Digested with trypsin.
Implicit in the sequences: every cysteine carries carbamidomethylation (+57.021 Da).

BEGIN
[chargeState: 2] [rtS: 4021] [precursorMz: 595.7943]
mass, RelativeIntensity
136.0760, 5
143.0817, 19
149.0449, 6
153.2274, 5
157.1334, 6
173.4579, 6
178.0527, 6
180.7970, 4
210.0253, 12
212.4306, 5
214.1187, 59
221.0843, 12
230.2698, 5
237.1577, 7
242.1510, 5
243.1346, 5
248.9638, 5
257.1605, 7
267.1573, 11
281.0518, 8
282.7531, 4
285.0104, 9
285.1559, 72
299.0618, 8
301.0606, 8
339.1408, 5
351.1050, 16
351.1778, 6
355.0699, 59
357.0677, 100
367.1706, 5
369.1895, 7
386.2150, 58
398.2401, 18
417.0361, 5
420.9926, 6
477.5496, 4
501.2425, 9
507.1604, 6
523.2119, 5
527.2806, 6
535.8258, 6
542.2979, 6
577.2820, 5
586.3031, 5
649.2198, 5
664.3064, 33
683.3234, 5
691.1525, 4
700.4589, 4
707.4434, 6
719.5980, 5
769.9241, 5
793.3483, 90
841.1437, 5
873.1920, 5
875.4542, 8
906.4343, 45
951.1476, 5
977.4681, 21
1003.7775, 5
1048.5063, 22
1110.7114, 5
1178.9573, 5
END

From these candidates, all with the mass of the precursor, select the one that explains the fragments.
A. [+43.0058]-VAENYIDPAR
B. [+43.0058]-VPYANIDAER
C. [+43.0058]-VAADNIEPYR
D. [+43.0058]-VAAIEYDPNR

D ([+43.0058]-VAAIEYDPNR).

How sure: 90%
Fragment assignments:
* 136.0760 = immonium Y
* 143.0817 = b1
* 214.1187 = b2
* 243.1346 = internal IE
* 257.1605 = a3
* 285.1559 = b3
* 369.1895 = y3-NH3
* 386.2150 = y3
* 398.2401 = b4
* 501.2425 = y4
* 527.2806 = b5
* 664.3064 = y5
* 793.3483 = y6
* 906.4343 = y7
* 977.4681 = y8
* 1048.5063 = y9